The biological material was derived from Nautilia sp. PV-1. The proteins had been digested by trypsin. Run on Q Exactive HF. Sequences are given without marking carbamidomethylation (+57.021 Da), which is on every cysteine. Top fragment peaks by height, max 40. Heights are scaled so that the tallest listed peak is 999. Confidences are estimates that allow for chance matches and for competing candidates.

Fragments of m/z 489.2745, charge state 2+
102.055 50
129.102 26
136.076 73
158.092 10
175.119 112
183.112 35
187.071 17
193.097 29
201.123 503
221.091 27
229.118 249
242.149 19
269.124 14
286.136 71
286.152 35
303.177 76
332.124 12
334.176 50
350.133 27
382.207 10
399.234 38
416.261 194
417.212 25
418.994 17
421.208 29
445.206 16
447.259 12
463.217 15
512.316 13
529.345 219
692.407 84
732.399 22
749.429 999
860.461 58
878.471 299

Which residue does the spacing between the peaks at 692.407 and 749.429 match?
Delta = 57.022; match: glycine (G) (residue mass 57.021).

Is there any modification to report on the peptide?
No, there is none to report.

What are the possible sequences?
1) VEGYIIQR (prob. 99%)

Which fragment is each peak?
immonium E: 102.055
immonium Y: 136.076
y1-NH3: 158.092
y1: 175.119
int(EG): 187.071
int(GY-CO): 193.097
a2: 201.123
int(GY): 221.091
b2: 229.118
int(IQ): 242.149
b3: 286.136
y2-NH3: 286.152
y2: 303.177
int(EGY-H2O): 332.124
int(GYI): 334.176
int(EGY): 350.133
y3-NH3: 399.234
y3: 416.261
int(GYII): 447.259
int(EGYI): 463.217
y4-NH3: 512.316
y4: 529.345
y5: 692.407
y6-NH3: 732.399
y6: 749.429
y7-H2O: 860.461
y7: 878.471

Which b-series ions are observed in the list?
b2 and b3.

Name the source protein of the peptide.
Fibronectin, type III (NAMH_0516, B9L8H6, Nautilia profundicola), residues 151 to 158.

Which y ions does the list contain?
y1, y2, y3, y4, y5, y6 and y7.

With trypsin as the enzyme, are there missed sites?
Count: 0.